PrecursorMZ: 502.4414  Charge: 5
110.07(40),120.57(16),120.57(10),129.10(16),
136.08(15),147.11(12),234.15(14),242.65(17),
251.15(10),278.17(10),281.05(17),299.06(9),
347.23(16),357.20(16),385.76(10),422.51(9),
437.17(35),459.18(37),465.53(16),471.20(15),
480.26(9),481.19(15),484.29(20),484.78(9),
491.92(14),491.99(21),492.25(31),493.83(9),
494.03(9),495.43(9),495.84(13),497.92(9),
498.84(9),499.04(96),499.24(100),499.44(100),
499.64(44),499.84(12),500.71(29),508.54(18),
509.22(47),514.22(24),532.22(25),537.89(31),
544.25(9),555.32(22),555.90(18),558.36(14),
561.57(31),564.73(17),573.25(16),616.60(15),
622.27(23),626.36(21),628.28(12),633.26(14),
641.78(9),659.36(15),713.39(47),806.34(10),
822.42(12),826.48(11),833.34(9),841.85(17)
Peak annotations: {"immonium H": 110.07, "y1-18": 129.10, "y1": 147.11, "y2": 234.15, "y4(2+)": 242.65, "internal HL": 251.15, "y5(2+)": 278.17, "y3": 347.23, "y7(2+)": 357.20, "b11(3+)": 471.20, "y4": 484.29, "y10(2+)": 484.78, "y14(3+)": 497.92, "precursor-18(5+)": 498.84, "precursor-17(5+)": 499.04, "precursor-17(5+) 13C": 499.24, "precursor-17(5+) 13C2": 499.44, "precursor-17(5+) 13C3": 499.64, "b8-17(2+)": 500.71, "b8(2+)": 509.22, "b12(3+)": 514.22, "b13(3+)": 537.89, "b4": 544.25, "y5": 555.32, "b14(3+)": 561.57, "b9-17(2+)": 564.73, "b9(2+)": 573.25, "y6": 626.36, "b16(3+)": 628.28, "b10-17(2+)": 633.26, "b10(2+)": 641.78, "y7": 713.39, "b13(2+)": 806.34, "y8": 826.48, "b14-17(2+)": 833.34, "b14(2+)": 841.85}
First choice: (+26.02)-KMEESRDDQHEEAALSAAHLSK
Confidence: favoured
Alternative assignments: n/a

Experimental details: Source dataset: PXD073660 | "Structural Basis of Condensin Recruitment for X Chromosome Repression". Sample: Caenorhabditis elegans. Digest: trypsin. Instrument | Orbitrap Ascend.